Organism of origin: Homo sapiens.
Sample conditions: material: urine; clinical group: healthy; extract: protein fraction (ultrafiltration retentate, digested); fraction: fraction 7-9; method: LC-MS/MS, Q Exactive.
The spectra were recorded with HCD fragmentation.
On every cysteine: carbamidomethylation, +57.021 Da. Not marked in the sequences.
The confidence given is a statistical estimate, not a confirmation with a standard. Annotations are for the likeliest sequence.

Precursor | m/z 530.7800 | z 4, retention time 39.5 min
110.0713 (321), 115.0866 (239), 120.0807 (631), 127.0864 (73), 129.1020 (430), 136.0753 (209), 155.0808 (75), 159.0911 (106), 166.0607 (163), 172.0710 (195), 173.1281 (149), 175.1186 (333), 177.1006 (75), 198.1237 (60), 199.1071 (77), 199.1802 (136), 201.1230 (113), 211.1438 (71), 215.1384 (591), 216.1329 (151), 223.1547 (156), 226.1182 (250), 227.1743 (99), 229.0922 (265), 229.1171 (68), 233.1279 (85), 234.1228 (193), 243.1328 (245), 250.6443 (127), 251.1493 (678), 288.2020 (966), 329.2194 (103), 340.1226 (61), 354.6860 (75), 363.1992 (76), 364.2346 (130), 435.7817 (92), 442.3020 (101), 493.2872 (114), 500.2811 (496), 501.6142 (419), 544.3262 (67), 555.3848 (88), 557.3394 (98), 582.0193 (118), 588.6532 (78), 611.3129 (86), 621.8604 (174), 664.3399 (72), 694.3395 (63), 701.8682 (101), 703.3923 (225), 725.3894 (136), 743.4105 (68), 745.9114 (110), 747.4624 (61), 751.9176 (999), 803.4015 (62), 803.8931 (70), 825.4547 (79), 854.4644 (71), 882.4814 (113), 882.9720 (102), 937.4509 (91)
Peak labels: 175.1186 is y1 +R, 435.7817 is y7++, 493.2872 is y8++ +D, 557.3394 is y9++ +K, 621.8604 is y10++ +E, 703.3923 is y11++ +Y, 751.9176 is y12++ +P, 501.6142 is y12+++, 825.4547 is y13++ +F, 882.4814 is y15++ +GG, 588.6532 is y15+++, 243.1328 is b2 +LE, 803.4015 is b14++, 743.4105 is y12-NH3++, 215.1384 is a2, 229.0922 is internal NGG, 120.0807 is immonium F, 136.0753 is immonium Y
Proposed sequence: LENGGFPYEKDLIEAIRR, 90%
Mods: none; Theoretical neutral mass: 2119.1062 Da; Cleavages seen: 11 of 17; Source protein: Migration and invasion enhancer 1 (MIEN1, Q9BRT3); Protein positions: 78-95; Neutral mass: 2119.091 Da